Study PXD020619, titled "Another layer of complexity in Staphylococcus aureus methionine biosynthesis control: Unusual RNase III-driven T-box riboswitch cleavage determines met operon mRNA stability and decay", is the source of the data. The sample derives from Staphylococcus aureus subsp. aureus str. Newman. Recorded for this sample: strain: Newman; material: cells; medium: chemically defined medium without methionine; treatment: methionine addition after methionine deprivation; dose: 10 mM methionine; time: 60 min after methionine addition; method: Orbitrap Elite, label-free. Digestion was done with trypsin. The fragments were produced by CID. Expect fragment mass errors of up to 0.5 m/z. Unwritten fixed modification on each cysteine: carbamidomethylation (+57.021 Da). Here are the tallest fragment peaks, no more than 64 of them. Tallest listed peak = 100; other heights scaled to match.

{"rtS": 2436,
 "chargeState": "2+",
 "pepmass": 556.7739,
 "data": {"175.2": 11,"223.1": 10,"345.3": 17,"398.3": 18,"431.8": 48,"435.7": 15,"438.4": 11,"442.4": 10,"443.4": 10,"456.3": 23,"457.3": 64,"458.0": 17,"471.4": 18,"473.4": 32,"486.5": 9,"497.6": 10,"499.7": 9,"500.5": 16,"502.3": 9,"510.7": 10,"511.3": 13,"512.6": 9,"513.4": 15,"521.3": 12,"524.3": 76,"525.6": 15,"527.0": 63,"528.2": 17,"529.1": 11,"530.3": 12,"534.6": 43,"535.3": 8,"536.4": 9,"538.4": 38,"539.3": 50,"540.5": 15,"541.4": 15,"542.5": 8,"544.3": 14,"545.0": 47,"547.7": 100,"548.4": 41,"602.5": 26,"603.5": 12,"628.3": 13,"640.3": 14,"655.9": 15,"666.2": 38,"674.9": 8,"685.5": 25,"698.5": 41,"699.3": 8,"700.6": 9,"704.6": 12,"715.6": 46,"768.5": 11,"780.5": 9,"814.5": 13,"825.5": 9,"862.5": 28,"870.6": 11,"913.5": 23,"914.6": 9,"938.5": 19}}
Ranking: {"SYM[Oxidation]LEQGIR": "99%"}
Precursor mass error: +0.0 ppm; Matched intensity: 30%; Bonds covered: 8 of 8; From protein: Uncharacterized protein (NWMN_2434, A0A0H3KAH3); Taxon: Staphylococcus aureus; Observed mass: 1111.533 Da
Interpreted peaks: 175.2 -> y1, 345.3 -> y3, 398.3 -> b3, 431.8 -> y7(2+), 473.4 -> y4, 511.3 -> b4, 513.4 -> y8(2+), 547.7 -> precursor-18(2+), 602.5 -> y5, 603.5 -> y5 iso1, 640.3 -> b5, 715.6 -> y6, 768.5 -> b6, 825.5 -> b7, 862.5 -> y7, 938.5 -> b8